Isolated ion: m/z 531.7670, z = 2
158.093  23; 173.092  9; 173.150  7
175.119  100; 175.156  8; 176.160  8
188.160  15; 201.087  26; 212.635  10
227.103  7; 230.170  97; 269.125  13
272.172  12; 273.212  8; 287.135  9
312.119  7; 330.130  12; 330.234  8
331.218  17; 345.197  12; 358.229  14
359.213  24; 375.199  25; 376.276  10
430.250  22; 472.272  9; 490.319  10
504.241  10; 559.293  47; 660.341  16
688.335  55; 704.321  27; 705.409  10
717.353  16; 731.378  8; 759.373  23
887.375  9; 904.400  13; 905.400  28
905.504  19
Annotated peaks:
y1	175.119
intact tag	230.170
b4	688.335
b3	559.293
y6	704.321
int AE	201.087
y3	375.199
b1	359.213
b5	759.373
y1-NH3	158.093
b2	430.250
a1	331.218
a4	660.341
int AEE	330.130
y4	504.241
int AE-CO	173.092
y2-NH3	287.135
a5	731.378
int AEE-H2O	312.119
Interpretation: [+229.1629]-EAEEAER (confident, 99%)
Mods: a TMT 6/10/11-plex tag on the N-terminus; Formula: C40[13C]4H72N11[15N]O18; Monoisotopic mass: 1061.5192 Da; Explained intensity: 69%; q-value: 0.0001; Order not shown by the fragments: none

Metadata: organism=Mus musculus. Sample details: material: liver. Digestion: trypsin. Recorded on Q Exactive HF.